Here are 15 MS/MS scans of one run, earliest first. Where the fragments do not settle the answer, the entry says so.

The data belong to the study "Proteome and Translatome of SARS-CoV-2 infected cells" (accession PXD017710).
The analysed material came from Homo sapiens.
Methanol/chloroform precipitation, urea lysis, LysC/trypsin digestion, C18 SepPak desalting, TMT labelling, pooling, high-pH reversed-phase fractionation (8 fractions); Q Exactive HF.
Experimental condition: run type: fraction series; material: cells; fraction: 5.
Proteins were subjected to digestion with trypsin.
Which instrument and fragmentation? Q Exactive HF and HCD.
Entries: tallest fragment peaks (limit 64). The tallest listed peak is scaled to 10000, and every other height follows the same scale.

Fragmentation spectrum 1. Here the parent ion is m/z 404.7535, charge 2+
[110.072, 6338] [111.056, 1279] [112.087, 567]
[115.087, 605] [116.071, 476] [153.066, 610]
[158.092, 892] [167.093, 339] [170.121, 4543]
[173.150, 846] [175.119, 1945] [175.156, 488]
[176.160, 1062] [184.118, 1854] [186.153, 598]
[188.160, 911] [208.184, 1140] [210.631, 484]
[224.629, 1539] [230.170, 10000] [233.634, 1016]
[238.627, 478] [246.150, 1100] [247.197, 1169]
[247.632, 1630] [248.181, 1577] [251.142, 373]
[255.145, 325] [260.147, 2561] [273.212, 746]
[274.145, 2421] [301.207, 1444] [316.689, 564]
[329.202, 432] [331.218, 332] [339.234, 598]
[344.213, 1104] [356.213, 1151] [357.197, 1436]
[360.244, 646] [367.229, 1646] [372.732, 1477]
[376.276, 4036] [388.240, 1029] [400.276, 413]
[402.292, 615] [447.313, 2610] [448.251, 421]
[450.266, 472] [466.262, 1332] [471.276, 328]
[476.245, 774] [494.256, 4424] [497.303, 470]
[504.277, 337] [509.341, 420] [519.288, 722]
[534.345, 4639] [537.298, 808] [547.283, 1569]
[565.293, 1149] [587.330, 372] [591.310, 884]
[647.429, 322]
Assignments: no assignments
Sequences that fit: unidentified

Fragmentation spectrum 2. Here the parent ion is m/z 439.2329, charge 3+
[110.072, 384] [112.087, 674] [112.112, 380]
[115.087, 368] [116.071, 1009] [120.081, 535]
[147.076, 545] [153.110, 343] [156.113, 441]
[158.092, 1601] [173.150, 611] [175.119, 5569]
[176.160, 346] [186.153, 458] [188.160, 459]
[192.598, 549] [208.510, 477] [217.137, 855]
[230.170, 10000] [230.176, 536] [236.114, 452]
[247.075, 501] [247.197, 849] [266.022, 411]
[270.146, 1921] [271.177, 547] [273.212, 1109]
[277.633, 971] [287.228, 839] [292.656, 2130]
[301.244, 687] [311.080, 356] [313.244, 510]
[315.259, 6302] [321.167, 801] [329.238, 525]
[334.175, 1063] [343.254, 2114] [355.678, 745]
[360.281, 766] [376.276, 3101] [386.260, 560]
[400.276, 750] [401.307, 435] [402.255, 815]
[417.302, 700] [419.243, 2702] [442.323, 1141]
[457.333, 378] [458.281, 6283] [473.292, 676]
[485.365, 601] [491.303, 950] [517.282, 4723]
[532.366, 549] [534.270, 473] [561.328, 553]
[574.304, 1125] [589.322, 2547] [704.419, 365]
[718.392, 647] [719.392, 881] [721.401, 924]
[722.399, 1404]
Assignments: no assignments
Sequences that fit: unidentified

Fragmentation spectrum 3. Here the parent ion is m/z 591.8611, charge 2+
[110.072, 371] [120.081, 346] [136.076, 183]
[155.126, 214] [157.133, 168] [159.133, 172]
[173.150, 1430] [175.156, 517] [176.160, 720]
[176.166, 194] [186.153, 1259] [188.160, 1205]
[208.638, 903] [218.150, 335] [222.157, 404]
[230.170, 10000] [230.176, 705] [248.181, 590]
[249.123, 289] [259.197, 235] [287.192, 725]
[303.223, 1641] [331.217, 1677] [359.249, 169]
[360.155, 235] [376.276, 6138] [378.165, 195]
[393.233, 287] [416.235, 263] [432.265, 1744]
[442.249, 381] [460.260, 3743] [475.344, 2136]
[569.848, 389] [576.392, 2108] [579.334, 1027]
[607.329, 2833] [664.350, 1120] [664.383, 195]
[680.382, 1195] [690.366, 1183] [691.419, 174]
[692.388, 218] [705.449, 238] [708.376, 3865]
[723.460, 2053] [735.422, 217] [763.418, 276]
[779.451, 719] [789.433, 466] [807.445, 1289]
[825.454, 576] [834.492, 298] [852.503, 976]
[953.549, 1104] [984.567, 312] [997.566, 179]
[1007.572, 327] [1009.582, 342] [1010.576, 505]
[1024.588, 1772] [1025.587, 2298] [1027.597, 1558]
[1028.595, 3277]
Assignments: no assignments
Sequences that fit: unknown

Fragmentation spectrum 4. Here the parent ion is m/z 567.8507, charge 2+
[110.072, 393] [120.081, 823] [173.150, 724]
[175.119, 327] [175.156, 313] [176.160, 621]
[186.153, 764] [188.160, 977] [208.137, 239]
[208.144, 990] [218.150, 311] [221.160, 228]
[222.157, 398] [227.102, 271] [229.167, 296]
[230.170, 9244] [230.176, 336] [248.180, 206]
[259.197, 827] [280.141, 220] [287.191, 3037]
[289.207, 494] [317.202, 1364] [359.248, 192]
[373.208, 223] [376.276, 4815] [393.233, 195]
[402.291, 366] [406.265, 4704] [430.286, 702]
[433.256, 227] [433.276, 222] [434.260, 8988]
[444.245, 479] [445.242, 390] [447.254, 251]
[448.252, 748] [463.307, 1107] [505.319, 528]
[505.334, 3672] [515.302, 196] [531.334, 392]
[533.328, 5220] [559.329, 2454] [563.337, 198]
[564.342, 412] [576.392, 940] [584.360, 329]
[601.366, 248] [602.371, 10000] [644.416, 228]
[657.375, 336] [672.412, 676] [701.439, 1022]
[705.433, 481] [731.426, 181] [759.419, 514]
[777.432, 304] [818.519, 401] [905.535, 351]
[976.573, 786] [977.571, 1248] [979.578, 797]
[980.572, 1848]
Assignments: no assignments
Sequences that fit: unknown

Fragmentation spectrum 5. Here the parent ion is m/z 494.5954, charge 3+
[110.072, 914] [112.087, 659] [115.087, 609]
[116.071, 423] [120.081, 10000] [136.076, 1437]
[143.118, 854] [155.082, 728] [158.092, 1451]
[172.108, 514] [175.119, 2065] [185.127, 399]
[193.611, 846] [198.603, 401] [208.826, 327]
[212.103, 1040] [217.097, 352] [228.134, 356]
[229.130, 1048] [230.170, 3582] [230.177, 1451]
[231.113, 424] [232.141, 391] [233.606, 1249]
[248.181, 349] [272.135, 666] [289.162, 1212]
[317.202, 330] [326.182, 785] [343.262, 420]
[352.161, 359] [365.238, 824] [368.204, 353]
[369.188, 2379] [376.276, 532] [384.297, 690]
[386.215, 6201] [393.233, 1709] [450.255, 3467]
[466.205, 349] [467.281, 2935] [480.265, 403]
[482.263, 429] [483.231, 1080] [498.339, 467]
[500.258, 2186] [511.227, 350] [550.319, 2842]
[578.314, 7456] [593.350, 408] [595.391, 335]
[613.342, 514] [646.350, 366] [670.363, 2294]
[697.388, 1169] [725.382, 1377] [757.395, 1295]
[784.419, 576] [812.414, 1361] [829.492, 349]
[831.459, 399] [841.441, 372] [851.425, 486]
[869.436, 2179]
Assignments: no assignments
Sequences that fit: no reliable match

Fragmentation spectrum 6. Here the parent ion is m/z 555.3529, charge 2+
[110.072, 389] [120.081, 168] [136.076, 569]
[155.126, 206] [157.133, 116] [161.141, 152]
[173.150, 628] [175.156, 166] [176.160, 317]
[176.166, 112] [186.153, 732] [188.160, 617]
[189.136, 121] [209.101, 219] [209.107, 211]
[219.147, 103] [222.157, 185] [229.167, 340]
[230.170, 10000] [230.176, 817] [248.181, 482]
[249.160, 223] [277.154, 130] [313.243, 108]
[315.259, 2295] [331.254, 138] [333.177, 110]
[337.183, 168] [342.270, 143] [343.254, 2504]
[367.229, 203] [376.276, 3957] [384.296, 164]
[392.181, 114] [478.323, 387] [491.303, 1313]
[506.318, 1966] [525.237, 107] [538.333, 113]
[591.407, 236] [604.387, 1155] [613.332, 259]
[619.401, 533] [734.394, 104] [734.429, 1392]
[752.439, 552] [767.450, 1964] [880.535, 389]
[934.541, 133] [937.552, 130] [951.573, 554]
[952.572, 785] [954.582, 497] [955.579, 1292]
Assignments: no assignments
Sequences that fit: unidentified

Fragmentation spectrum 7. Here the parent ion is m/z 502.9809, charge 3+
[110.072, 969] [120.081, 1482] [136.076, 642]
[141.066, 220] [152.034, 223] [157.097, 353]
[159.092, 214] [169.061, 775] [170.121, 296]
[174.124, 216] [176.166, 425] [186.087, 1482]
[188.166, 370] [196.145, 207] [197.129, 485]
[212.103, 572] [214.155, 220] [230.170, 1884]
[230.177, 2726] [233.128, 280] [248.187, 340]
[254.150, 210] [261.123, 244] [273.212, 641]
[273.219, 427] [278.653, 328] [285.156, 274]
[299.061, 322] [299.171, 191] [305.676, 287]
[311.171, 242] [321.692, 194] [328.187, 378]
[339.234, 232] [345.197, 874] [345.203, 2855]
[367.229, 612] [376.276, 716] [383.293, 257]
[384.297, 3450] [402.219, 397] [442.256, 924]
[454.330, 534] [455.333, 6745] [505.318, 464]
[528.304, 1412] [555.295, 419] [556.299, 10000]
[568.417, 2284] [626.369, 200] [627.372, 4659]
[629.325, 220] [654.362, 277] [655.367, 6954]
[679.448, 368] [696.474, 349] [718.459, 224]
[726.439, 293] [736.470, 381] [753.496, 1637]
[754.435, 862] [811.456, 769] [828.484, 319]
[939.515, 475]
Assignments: no assignments
Sequences that fit: none found

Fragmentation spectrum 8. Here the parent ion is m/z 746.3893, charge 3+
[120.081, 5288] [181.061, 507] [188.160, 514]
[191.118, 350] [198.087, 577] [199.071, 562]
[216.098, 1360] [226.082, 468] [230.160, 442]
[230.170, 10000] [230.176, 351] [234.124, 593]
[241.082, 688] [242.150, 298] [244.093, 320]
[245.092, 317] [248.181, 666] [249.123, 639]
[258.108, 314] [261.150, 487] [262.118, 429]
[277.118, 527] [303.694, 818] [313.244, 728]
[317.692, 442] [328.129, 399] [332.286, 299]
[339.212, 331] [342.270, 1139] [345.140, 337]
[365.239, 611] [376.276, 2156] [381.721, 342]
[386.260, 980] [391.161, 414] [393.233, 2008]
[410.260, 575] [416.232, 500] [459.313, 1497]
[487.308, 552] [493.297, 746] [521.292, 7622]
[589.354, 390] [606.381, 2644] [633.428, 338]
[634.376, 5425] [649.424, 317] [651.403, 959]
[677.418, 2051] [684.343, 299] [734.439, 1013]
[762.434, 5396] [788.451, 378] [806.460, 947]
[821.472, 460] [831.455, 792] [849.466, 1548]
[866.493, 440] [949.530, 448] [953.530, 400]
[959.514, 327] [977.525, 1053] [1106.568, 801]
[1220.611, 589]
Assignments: no assignments
Sequences that fit: unknown

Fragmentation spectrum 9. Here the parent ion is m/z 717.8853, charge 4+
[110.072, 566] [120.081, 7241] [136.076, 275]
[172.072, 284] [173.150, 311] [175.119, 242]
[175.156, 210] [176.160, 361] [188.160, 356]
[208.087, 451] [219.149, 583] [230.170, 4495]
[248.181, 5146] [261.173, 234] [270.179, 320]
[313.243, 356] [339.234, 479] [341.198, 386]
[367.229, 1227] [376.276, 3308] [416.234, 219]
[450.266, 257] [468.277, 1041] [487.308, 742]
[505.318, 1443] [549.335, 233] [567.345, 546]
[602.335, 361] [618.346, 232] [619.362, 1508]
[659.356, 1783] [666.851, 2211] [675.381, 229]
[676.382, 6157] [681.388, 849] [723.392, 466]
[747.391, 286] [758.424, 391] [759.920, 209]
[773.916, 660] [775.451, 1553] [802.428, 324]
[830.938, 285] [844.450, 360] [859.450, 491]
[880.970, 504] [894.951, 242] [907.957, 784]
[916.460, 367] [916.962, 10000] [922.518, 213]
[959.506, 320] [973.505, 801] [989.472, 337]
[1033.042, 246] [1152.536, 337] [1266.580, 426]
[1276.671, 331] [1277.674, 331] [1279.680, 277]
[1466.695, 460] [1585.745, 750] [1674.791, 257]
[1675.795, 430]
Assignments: no assignments
Sequences that fit: unassigned

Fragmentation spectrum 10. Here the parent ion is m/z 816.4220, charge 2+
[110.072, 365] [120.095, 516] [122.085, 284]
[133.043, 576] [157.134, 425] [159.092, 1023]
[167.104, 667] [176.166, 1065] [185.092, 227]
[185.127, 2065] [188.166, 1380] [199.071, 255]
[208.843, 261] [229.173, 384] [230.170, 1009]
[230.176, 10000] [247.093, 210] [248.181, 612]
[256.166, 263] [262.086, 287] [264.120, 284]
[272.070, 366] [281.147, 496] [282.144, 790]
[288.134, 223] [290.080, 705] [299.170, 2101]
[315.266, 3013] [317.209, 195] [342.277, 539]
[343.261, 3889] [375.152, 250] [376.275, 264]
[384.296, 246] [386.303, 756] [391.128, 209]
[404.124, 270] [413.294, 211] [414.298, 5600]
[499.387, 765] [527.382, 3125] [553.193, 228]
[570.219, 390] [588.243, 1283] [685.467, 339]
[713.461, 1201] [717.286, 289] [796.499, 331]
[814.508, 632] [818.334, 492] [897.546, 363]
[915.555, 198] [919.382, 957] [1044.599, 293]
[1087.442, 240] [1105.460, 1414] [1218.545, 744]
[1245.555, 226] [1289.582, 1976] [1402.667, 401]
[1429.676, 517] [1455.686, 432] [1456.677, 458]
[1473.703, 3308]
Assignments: no assignments
Sequences that fit: no reliable match

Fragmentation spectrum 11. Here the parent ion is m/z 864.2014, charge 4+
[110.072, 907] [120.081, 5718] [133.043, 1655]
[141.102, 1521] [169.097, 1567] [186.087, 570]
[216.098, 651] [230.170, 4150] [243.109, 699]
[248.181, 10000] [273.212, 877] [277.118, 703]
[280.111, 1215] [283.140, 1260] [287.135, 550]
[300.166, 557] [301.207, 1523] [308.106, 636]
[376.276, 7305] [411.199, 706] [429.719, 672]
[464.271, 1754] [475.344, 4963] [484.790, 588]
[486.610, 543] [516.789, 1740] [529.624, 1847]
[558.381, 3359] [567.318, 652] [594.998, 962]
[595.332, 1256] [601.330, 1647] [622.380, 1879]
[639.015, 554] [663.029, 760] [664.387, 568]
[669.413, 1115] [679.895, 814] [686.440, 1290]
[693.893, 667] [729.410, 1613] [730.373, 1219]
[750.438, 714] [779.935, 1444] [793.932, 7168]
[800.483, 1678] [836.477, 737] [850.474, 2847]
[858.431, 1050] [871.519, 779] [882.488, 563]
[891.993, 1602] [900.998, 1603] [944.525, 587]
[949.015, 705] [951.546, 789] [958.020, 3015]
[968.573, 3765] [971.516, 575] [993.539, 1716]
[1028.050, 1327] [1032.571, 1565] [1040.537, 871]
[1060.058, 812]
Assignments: no assignments
Sequences that fit: no confident match

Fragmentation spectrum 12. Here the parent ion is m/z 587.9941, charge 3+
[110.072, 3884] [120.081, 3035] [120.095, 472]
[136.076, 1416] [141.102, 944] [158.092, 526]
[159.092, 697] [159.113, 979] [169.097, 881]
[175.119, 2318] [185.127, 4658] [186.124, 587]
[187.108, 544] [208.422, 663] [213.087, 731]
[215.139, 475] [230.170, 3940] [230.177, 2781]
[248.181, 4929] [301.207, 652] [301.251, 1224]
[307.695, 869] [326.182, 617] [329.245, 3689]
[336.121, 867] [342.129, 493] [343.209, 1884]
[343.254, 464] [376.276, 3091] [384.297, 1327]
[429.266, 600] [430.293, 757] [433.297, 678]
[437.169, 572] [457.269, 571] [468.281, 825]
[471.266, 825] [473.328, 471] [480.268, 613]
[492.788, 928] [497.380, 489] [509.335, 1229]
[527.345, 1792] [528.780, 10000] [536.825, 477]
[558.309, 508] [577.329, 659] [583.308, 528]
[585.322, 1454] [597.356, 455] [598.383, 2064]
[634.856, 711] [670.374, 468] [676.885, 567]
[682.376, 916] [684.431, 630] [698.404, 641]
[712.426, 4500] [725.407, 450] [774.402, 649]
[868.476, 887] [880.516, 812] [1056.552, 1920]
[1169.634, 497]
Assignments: no assignments
Sequences that fit: none found

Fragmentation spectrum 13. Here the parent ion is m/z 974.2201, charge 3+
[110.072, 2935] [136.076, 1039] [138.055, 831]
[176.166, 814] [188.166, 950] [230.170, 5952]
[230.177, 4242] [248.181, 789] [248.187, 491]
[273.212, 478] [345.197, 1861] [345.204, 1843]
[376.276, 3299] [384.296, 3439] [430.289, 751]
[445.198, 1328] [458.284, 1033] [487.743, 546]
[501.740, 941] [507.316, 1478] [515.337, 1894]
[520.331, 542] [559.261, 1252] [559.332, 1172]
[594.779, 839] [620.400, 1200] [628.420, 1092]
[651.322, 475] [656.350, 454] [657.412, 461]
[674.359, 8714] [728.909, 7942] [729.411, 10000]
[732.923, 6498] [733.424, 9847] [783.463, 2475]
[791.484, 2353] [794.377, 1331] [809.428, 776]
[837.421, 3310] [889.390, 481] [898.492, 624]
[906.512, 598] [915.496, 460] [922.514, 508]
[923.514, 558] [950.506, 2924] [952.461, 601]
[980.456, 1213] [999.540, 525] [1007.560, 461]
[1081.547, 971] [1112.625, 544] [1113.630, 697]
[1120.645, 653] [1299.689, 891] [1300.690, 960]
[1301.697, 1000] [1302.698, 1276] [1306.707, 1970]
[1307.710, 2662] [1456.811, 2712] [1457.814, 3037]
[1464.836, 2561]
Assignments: no assignments
Sequences that fit: unknown

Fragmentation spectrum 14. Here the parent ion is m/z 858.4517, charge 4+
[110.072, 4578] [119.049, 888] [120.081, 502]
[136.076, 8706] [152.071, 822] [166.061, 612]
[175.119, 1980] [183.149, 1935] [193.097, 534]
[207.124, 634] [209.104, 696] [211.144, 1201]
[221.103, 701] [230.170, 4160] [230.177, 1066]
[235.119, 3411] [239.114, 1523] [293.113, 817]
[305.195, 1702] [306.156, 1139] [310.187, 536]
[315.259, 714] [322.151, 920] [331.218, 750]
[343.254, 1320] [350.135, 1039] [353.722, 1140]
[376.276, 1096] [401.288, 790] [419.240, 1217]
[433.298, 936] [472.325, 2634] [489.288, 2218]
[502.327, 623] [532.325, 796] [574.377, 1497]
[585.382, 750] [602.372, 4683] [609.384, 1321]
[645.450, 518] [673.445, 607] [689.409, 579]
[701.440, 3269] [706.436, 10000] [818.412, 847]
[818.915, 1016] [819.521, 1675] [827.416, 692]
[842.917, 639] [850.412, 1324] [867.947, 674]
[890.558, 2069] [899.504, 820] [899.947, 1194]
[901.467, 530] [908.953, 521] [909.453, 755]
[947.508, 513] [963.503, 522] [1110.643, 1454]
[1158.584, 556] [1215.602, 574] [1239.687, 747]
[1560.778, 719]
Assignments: no assignments
Sequences that fit: no peptide assigned

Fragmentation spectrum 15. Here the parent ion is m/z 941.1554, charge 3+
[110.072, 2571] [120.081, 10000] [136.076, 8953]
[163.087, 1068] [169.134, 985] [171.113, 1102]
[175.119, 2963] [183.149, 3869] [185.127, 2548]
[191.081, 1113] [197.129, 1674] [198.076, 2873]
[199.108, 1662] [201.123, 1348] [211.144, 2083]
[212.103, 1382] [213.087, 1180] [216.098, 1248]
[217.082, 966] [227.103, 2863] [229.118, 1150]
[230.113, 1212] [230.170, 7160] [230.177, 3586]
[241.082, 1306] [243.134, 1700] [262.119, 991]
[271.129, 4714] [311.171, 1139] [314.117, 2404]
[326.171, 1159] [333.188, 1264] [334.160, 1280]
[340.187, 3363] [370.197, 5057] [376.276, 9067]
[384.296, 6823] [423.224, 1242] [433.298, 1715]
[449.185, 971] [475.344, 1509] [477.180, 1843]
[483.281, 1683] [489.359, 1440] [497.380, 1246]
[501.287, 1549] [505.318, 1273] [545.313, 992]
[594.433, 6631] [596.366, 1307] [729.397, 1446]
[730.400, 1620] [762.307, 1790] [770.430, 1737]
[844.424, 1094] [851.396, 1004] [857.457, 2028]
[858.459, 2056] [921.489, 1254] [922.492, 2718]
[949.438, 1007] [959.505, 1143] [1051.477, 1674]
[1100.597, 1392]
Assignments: no assignments
Sequences that fit: none found